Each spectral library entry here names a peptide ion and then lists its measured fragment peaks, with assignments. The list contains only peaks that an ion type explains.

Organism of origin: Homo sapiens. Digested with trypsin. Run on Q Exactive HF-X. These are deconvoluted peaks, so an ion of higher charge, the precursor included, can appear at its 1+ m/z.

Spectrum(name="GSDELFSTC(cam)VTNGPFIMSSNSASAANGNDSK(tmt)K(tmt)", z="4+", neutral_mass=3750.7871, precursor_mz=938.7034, mass_to_charge=np.array([120.081,155.082,202.083,217.134,230.171,242.078,245.077,245.129,260.089,302.151,358.162,371.121,376.277,389.131,474.220,502.214,649.285,820.568,935.595,1049.638,1106.662,1220.704,1291.741,1362.778,1449.811,1520.848,1607.880,1704.900,1721.925,1790.932,1808.957,1878.963,1895.987,2010.007,2027.028]), rel=np.array([259,147,144,218,660,202,338,243,174,194,198,128,336,233,157,170,121,995,120,119,443,526,718,508,1000,629,511,132,328,179,324,250,538,277,447]), ann=["imm(F)","int GP","int SN","int PF-CO","intact tag","b3-H2O","int DE","int PF","b3","int GPF","int DEL","b4-H2O","y1","b4","a5","b5","b6","y3","y4","y5","y6","y7","y8","y9","y10","y11","y12","y13-NH3","y13","y14-H2O","y14","y15-NH3","y15","y16-NH3","y16"])
Confidence in the match: high